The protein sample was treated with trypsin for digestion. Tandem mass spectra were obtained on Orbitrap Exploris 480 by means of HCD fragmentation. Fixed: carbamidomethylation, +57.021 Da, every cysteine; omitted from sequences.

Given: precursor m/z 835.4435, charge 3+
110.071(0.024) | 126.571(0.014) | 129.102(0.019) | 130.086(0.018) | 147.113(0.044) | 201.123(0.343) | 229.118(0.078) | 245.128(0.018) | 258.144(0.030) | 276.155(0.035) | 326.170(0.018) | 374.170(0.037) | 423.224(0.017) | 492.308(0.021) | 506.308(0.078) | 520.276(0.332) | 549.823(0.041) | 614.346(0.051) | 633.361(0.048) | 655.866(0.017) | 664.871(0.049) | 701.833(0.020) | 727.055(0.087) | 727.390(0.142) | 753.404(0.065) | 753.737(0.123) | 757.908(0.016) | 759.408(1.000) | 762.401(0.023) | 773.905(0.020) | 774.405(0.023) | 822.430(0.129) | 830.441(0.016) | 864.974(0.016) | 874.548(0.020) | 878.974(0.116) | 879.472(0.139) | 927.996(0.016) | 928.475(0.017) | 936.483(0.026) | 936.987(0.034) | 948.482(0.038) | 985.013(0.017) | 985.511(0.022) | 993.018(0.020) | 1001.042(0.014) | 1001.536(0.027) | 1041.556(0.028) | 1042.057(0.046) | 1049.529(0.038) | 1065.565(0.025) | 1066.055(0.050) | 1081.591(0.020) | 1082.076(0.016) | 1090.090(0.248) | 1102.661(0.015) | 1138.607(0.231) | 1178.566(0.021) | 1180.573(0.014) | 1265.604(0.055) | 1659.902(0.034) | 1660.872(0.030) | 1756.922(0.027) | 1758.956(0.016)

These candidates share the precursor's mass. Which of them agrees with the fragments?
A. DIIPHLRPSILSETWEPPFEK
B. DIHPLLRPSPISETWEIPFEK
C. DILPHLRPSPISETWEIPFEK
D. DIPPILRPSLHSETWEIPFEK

D: DIPPILRPSLHSETWEIPFEK. The b and y ion matches total 10 for A, 15 for B, 16 for C and 21 for D.

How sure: confident
Interpreted peaks:
110.071	imm. H
129.102	y1-H2O
130.086	y1-NH3
147.113	y1
201.123	a2
229.118	b2
245.128	internal-PF
258.144	y2-H2O
276.155	y2
326.170	b3
374.170	internal-PFE
423.224	b4
520.276	y4
633.361	y5
701.833	y11(2+)
727.055	y18(3+)
727.390	y18(3+) M+1
759.408	y19(3+)
762.401	y6
928.475	y15(2+)
936.483	b16(2+)
936.987	b16(2+) M+1
948.482	y7
985.013	y16(2+)
985.511	y16(2+) M+1
993.018	b17(2+)
1041.556	b18(2+)
1042.057	b18(2+) M+1
1049.529	y8
1090.090	y18(2+)
1102.661	b10
1138.607	y19(2+)
1178.566	y9
1265.604	y10